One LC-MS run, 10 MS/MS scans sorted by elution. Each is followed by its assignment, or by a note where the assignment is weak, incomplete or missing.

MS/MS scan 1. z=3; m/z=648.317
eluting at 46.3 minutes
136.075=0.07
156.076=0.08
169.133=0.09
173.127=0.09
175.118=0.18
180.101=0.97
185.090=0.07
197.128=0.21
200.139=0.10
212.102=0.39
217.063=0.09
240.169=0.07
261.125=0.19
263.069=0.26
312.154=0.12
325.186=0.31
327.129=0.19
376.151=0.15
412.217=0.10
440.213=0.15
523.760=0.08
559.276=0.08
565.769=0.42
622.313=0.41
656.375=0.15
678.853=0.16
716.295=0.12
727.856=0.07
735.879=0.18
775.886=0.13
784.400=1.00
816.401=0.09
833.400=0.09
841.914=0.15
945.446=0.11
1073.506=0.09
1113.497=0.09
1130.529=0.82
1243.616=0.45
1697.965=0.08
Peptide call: IM(+15.99)DPNIIGQEH(+57.02)YNVAR
Probability: 65%
Also possible: something else 35%
Peaks accounted for: {"y(1) +R": 175.12, "y(6)": 816.40, "y(7) +E": 945.45, "y(8) +Q": 1073.51, "y(9) +G": 1130.53, "y(9) 2+": 565.77, "y(10) +I": 1243.62, "y(10) 2+": 622.31, "y(11) 2+ +I": 678.85, "y(12) 2+ +N": 735.88, "y(13) 2+ +P": 784.40, "y(14) 2+ +D": 841.91, "b(2) +IM(+15.99)": 261.13, "b(3) +D": 376.15, "y(9)-NH3": 1113.50, "y(13)-NH3 2+": 775.89, "y(14)-NH3 2+": 833.40, "b(2)-CH4SO": 197.13, "b(3)-CH4SO": 312.15, "int PN": 212.10, "int M(+15.99)D": 263.07, "int PNI": 325.19, "int DPN": 327.13, "int DPNI": 440.21, "Y immonium": 136.08}

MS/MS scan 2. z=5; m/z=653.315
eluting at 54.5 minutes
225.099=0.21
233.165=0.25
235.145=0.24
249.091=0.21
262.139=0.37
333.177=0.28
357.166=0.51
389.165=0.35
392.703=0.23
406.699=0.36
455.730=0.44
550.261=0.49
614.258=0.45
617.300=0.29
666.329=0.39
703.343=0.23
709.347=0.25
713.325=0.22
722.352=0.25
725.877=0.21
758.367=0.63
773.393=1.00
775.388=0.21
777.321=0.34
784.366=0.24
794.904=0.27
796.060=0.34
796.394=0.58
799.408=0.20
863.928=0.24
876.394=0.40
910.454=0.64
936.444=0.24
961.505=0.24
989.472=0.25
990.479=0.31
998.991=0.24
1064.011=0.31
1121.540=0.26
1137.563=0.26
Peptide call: M(+15.99)EISHYVLFEGQSHHIAENIHGVFHADK via the M+1 peak
Probability: 75%
Also possible: M(+15.99)EISHYVLFEGQSHHIAEN(+0.98)IHGVFHADK 10%; M(+15.99)EISHYVLFEGQ(+0.98)SHHIAENIHGVFHADK 5%
The 1 Da shift has two readings: isotope or deamidation.
Protein match: Stretchin-Mlck, isoform R (Strn-Mlck, A1ZA73)
Peaks accounted for (best match): {"y(2) +DK": 262.14, "y(3) +A": 333.18, "y(5) +FH": 617.30, "y(7) +GV": 773.39, "y(8) +H": 910.45, "y(8) 2+": 455.73, "y(10) +NI": 1137.56, "y(13) 2+ +IAE": 725.88, "y(18) 2+": 998.99, "y(18) 3+": 666.33, "y(19) 3+ +E": 709.35, "y(20) 3+ +F": 758.37, "y(21) 3+ +L": 796.06, "b(5)": 614.26, "b(6) +Y": 777.32, "b(6) 2+": 389.17, "b(7) +V": 876.39, "b(8) +L": 989.47, "y(18)-NH3 2+": 990.48, "b(5)-CH4SO": 550.26, "b(6)-CH4SO": 713.33, "a(2)": 249.09, "int SH": 225.10, "y(21) 3+ isotope": 796.39}

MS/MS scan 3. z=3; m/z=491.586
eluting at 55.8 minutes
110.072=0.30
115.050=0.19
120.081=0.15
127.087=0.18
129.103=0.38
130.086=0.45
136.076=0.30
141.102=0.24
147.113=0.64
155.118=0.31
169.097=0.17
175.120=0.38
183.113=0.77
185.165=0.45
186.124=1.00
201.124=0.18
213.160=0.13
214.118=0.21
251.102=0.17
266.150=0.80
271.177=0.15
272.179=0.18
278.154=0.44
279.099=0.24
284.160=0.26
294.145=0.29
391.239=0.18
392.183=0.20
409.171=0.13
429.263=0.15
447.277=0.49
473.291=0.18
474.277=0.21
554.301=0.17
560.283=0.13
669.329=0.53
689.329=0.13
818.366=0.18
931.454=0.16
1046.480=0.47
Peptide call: NVVIDIEEHEFK via the M+1 peak
Probability: 99%
Also possible: n/a
Mods: none | Molecular formula: C66H102N16O22 | Calculated mass: 1470.7355 Da | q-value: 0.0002 | Protein match: Stretchin-Mlck, isoform U (Strn-Mlck, A0A0B4KG35)
Peaks accounted for: {"y(1) +K": 147.11, "y(4) +HEF": 560.28, "y(5) +E": 689.33, "y(6) +E": 818.37, "y(7) +I": 931.45, "y(8) +D": 1046.48, "b(2) +NV": 214.12, "y(1)-H2O": 129.10, "y(1)-NH3": 130.09, "a(2)": 186.12, "H immonium": 110.07, "F immonium": 120.08}

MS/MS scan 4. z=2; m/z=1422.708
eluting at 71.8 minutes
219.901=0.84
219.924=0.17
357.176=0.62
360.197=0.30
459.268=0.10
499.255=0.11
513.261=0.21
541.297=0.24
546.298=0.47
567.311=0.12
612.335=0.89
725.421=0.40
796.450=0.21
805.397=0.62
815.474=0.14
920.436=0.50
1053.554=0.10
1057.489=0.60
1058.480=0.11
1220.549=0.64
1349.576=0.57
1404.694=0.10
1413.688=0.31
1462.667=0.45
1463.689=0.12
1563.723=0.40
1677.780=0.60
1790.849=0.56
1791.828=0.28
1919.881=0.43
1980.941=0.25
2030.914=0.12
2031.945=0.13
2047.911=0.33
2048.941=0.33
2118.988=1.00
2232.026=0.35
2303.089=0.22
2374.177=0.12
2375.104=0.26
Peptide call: VEQIAAIAQELNTLEYHDC(+57.02)VSVNAR via the M+1 peak
Probability: 99%
Also possible: n/a
Mods: carbamidomethylation on C19 | Molecular formula: C121H195N35O42S | Calculated mass: 2842.3920 Da | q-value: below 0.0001 | Protein match: Alpha-actinin, sarcomeric (Actn, P18091)
Peaks accounted for: {"y(3) +NAR": 360.20, "y(4) +V": 459.27, "y(5) +S": 546.30, "y(7) +C(+57.02)V": 805.40, "y(8) +D": 920.44, "y(9) +H": 1057.49, "y(10) +Y": 1220.55, "y(11) +E": 1349.58, "y(12) +L": 1462.67, "y(13) +T": 1563.72, "y(14) +N": 1677.78, "y(15) +L": 1790.85, "y(16) +E": 1919.88, "y(17) +Q": 2047.91, "y(18) +A": 2118.99, "y(20) +AI": 2303.09, "y(21) +A": 2374.18, "b(3) +VEQ": 357.18, "b(5) +IA": 541.30, "b(6) +A": 612.34, "b(7) +I": 725.42, "b(8) +A": 796.45, "b(10) +QE": 1053.55, "y(17)-NH3": 2030.91, "precursor-NH3 2+": 1413.69}

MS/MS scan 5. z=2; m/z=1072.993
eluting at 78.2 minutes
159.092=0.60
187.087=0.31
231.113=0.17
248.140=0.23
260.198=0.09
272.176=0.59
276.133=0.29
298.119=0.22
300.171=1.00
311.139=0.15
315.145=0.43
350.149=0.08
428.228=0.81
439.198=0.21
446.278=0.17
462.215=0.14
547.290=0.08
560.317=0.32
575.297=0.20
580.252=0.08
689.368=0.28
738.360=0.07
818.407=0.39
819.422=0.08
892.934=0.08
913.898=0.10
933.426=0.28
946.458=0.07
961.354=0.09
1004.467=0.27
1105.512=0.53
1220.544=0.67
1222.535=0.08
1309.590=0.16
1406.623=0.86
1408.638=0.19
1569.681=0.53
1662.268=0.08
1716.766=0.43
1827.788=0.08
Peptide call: LWQFYWDTADEENWIK via the M+1 peak
Probability: 99%
Also possible: n/a
Mods: none | Molecular formula: C103H134N22O29 | Calculated mass: 2142.9687 Da | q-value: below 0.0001 | Protein match: Spectrin beta chain (beta-Spec, Q00963)
Peaks accounted for: {"y(2) +IK": 260.20, "y(3) +W": 446.28, "y(4) +N": 560.32, "y(5) +E": 689.37, "y(6) +E": 818.41, "y(7) +D": 933.43, "y(8) +A": 1004.47, "y(9) +T": 1105.51, "y(10) +D": 1220.54, "y(11) +W": 1406.62, "y(12) +Y": 1569.68, "y(13) +F": 1716.77, "b(2) +LW": 300.17, "b(3) +Q": 428.23, "b(4) +F": 575.30, "b(5) +Y": 738.36, "y(14)-NH3": 1827.79, "y(14)-H2O 2+": 913.90, "a(2)": 272.18, "int QF-CO": 248.14, "int QF": 276.13, "int FY": 311.14, "int WQ": 315.15, "int YW": 350.15, "int QFY": 439.20, "int WQF": 462.22, "W immonium": 159.09}

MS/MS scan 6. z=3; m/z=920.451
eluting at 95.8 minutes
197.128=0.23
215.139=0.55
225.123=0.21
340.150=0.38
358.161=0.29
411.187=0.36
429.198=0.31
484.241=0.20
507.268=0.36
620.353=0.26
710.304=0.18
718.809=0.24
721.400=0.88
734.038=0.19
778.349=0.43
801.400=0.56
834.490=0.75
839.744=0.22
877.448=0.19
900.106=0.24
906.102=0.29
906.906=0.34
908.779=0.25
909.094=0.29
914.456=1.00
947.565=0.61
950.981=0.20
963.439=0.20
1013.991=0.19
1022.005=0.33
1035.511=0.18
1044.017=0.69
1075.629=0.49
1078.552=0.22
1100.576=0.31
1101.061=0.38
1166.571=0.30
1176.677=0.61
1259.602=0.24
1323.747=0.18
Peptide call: ELDAMLGEASGPINFTQLLTLFANR plus a calcium ion in place of two protons (+37.947 Da), site not determined
Probability: 90%
Also possible: n/a
Peaks accounted for: {"y(4)": 507.27, "y(5) +L": 620.35, "y(6) +T": 721.40, "y(7) +L": 834.49, "y(8) +L": 947.57, "y(9) +Q": 1075.63, "y(10) +T": 1176.68, "y(11) +F": 1323.75, "y(19) 2+": 1044.02, "y(22) 3+ +AML": 801.40, "y(23) 3+ +D": 839.74, "b(3) +ELD": 358.16, "b(4) +A": 429.20, "y(19)-NH3 2+": 1035.51, "b(2)-H2O": 225.12, "b(3)-H2O": 340.15, "b(4)-H2O": 411.19, "a(2)": 215.14, "precursor-H2O 3+": 914.46}

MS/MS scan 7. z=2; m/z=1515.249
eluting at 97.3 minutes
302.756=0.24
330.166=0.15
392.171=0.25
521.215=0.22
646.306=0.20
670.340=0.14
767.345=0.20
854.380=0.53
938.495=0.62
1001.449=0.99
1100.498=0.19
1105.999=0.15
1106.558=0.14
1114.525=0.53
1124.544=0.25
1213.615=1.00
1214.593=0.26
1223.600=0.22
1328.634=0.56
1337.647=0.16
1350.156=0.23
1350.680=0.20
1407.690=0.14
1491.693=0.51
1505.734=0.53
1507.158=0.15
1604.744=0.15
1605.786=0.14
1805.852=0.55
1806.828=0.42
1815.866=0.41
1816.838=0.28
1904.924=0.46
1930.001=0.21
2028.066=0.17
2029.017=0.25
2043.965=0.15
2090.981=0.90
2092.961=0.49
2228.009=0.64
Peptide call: LTDLSTGIHGEVNSLYDLVFSFVEC(+57.02)GR via the M+1 peak
Probability: 99%
Also possible: n/a
Mods: carbamidomethylation on C25 | Molecular formula: C134H206N34O44S | Calculated mass: 3027.4648 Da | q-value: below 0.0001 | Protein match: Leucine-rich PPR motif-containing protein, mitochondrial (bsf, Q9VJ86)
Peaks accounted for: {"y(3) +C(+57.02)GR": 392.17, "y(4) +E": 521.22, "y(6) +FV": 767.35, "y(7) +S": 854.38, "y(8) +F": 1001.45, "y(9) +V": 1100.50, "y(10) +L": 1213.62, "y(11) +D": 1328.63, "y(12) +Y": 1491.69, "y(15) +NSL": 1805.85, "y(16) +V": 1904.92, "y(18) +GE": 2090.98, "y(19) +H": 2228.01, "y(19) 2+": 1114.53, "y(24) 2+": 1350.16, "y(25) 2+ +D": 1407.69, "b(3) +LTD": 330.17, "b(9)": 938.50, "b(11) +GE": 1124.54, "b(13) +VN": 1337.65, "b(17)": 1815.87, "b(19) +LV": 2028.07, "y(19)-NH3 2+": 1106.00, "b(7)-H2O": 670.34, "b(11)-H2O": 1106.56, "precursor-H2O 2+": 1505.73}

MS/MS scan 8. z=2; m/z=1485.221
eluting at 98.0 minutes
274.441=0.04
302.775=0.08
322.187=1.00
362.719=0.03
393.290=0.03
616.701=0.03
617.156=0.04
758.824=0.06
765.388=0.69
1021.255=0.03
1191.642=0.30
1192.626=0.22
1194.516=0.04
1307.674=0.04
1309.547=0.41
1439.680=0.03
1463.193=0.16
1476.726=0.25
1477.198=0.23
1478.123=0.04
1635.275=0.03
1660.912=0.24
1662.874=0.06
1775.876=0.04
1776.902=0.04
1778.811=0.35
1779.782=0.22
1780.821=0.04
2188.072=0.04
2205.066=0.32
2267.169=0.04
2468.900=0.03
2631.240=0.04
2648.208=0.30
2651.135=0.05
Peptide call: TVGLC(+57.02)GATPWEDLQIDIVVDTINDFR with a sodium ion in place of a proton (+21.982 Da); the site is not settled
Probability: 35%
Also possible: something else 65%
Peaks accounted for: {"y(2) +FR": 322.19, "y(6)": 765.39, "y(10)": 1191.64, "y(14)": 1660.91, "b(11)": 1194.52, "b(12) +D": 1309.55, "b(16)": 1778.81, "b(20)": 2205.07, "b(24)": 2648.21, "b(24)-NH3": 2631.24, "precursor-NH3 2+": 1476.73}

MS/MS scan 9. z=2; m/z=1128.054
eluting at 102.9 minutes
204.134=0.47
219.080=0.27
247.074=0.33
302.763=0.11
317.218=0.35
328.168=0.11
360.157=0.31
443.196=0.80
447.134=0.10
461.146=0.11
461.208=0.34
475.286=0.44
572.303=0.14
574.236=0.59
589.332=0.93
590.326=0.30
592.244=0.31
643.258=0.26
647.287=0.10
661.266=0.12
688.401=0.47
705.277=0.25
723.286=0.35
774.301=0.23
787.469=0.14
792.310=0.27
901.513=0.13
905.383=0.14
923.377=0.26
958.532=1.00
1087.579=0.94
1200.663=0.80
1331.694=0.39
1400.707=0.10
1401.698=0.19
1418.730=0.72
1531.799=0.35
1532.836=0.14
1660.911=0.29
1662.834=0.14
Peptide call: DMITMMLSMLEGNVVNGTIGK via the M+1 peak
Probability: 99%
Also possible: n/a
Mods: none | Molecular formula: C94H164N24O31S4 | Calculated mass: 2253.0877 Da | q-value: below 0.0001
Peaks accounted for: {"y(2) +GK": 204.13, "y(3) +I": 317.22, "y(5) +GT": 475.29, "y(6) +N": 589.33, "y(7) +V": 688.40, "y(8) +V": 787.47, "y(9) +N": 901.51, "y(10) +G": 958.53, "y(11) +E": 1087.58, "y(12) +L": 1200.66, "y(13) +M": 1331.69, "y(14) +S": 1418.73, "y(15) +L": 1531.80, "y(16) +M": 1662.83, "b(2) +DM": 247.07, "b(3) +I": 360.16, "b(4) +T": 461.21, "b(5) +M": 592.24, "b(6) +M": 723.29, "y(6)-NH3": 572.30, "y(14)-H2O": 1400.71, "y(14)-NH3": 1401.70, "b(4)-H2O": 443.20, "b(5)-H2O": 574.24, "b(6)-H2O": 705.28, "b(8)-H2O": 905.38, "a(2)": 219.08}

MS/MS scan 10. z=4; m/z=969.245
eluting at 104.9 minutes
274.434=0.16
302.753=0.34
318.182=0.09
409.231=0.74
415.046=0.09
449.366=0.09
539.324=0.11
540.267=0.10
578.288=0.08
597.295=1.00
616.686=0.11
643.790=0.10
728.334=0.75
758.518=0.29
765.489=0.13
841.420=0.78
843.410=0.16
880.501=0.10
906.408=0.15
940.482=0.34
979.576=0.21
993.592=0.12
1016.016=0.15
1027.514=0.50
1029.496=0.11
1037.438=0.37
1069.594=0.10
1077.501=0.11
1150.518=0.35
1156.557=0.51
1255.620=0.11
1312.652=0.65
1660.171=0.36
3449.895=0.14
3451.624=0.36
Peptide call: FGLEGC(+57.02)EIMIPALKEIIDVSTELGVESVIMGMPHR via the M+3 peak
Probability: 90%
Also possible: n/a
Mods: carbamidomethylation on C6 | Molecular formula: C170H280N42O52S4 | Calculated mass: 3869.9440 Da | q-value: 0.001 | Protein match: 2-oxoglutarate dehydrogenase, mitochondrial (Ogdh1, A8JNU6)
Peaks accounted for: {"y(3) +PHR": 409.23, "y(4) +M": 540.27, "y(5) +G": 597.30, "y(6) +M": 728.33, "y(7) +I": 841.42, "y(8) +V": 940.48, "y(9) +S": 1027.51, "y(10) +E": 1156.56, "y(11) +V": 1255.62, "y(12) +G": 1312.65, "b(3) +FGL": 318.18, "b(8)": 906.41, "b(9) +M": 1037.44, "b(10) +I": 1150.52}

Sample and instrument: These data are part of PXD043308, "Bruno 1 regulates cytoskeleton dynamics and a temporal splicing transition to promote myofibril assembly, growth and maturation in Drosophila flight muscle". Species: Drosophila melanogaster. The study examines how the CELF family RNA-binding protein Bruno 1 (Bru1) controls myofibril assembly, growth and maturation and a developmental splicing transition in Drosophila indirect flight muscle. Whole-proteome label-free mass spectrometry compared control (w1118) and bru1 mutant (bru1M2) flight muscle at 72 h after puparium formation and in 1-day adults, with 4 biological replicates per genotype, alongside mRNA-Seq. Conditions of this sample: material: flight muscle. The digest was prepared with trypsin. Fragmentation by HCD; spectra measured on Q Exactive HF.